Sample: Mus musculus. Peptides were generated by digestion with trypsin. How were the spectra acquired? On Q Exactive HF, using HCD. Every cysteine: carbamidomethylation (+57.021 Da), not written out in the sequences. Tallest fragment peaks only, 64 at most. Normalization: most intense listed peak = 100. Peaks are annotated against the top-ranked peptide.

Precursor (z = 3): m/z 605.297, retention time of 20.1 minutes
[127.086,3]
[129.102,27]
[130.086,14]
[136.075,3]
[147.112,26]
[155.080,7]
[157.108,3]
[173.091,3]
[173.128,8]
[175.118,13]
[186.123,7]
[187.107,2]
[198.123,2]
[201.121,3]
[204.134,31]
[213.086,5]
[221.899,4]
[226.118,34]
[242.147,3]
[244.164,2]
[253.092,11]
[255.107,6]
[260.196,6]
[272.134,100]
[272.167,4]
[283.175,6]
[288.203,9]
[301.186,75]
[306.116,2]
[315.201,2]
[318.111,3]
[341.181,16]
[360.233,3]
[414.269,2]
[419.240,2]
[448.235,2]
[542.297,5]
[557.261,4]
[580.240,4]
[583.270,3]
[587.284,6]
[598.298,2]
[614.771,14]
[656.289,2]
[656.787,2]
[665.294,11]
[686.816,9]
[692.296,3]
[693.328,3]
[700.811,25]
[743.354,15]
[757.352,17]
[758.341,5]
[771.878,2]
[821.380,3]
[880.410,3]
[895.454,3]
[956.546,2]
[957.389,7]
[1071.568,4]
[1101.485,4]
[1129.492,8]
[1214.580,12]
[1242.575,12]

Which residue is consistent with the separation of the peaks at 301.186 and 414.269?
Delta = 113.083; match: leucine or isoleucine (L/I) (residue mass 113.084).

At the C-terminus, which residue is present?
Residue: lysine (K).

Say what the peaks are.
{"int(PG-CO)": 127.086, "y1-H2O": 129.102, "y1-NH3": 130.086, "y1": 147.112, "int(PG)": 155.080, "int(TA)": 173.091, "y2-H2O": 186.123, "y2-NH3": 187.107, "y2": 204.134, "int(DP)": 213.086, "b2-NH3": 255.107, "b2": 272.134, "y3-H2O": 283.175, "y3": 301.186, "y4": 414.269, "b9++": 557.261, "b10++": 614.771, "b11-H2O++": 656.289, "b11-H2O++ isotope": 656.787, "b11++": 665.294, "b12-NH3++": 692.296, "b12++": 700.811, "b13++": 757.352, "y14++": 771.878}

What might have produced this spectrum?
RDPPRETCTDTALPGK
ID confidence: 0.99
Other contenders: nothing close

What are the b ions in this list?
b2, b9, b10, b11, b12 and b13.

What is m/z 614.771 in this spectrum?
m/z 614.771 is assigned as b10++, that is, the first 10 residues (RDPPRETCTD), charge 2+.